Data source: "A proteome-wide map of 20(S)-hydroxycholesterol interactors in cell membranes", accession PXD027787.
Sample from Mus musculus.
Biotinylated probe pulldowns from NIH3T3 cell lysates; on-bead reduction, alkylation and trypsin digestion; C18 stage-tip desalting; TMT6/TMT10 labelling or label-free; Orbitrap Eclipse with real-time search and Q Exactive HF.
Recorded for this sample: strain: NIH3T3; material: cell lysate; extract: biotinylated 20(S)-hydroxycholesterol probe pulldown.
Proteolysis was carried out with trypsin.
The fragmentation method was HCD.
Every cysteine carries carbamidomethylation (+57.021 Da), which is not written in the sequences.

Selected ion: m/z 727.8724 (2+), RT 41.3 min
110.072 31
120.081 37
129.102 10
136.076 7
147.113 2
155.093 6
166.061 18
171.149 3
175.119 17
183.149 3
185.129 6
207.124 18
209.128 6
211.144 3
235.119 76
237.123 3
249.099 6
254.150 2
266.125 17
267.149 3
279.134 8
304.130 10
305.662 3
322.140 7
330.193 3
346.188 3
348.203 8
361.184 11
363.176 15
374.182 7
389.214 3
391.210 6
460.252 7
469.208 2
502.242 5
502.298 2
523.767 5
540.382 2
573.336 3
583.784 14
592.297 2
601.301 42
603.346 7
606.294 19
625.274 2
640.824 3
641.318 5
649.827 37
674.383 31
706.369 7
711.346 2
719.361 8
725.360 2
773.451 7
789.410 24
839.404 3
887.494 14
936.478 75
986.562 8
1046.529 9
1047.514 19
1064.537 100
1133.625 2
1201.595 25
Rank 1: [Carbamyl]-LPHQFDTLVGER, probability 75%; other, probability 25%
Peak assignments:
m/z 175.119: y1
m/z 361.184: y3
m/z 460.252: y4
m/z 573.336: y5
m/z 674.383: y6
m/z 789.410: y7
m/z 936.478: y8
m/z 1064.537: y9
m/z 1201.595: y10
m/z 601.301: y10 2+
m/z 649.827: y11 2+
m/z 254.150: b2
m/z 391.210: b3
m/z 640.824: b11 2+
m/z 1046.529: y9-H2O
m/z 1047.514: y9-NH3
m/z 523.767: y9-H2O 2+
m/z 592.297: y10-H2O 2+
m/z 641.318: y11-NH3 2+
m/z 502.242: b4-NH3
m/z 129.102: a1
m/z 719.361: parent-NH3 2+
m/z 207.124: int. PH-CO
m/z 235.119: int. PH
m/z 266.125: int. HQ
m/z 363.176: int. PHQ
m/z 625.274: int. PHQFD
m/z 110.072: H immonium
m/z 120.081: F immonium